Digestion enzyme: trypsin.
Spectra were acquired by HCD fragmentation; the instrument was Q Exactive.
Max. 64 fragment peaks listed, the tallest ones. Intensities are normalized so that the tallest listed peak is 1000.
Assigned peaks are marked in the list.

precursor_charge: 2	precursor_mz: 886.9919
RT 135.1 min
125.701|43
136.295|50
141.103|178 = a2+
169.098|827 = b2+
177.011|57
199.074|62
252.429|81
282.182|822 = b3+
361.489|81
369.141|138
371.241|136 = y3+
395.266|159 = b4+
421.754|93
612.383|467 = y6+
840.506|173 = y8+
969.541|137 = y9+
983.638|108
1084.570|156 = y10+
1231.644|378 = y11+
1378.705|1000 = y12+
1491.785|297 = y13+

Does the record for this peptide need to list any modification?
Nope.

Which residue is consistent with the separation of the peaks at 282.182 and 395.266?
A residue mass of 113.084, that of leucine or isoleucine (L/I), matches the observed gap of 113.084.

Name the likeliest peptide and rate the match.
PAIIFFDEIDGLAPVR
Probability: 99%

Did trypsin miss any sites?
None present.

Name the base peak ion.
m/z 1378.705 is assigned as y12+, that is, the last 12 residues (FFDEIDGLAPVR), charge 1+.

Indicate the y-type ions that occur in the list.
y3, y6, y8, y9, y10, y11, y12 and y13.

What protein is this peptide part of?
ATPase family AAA domain-containing protein 2 (Atad2, Q8CDM1), residues 180 to 195.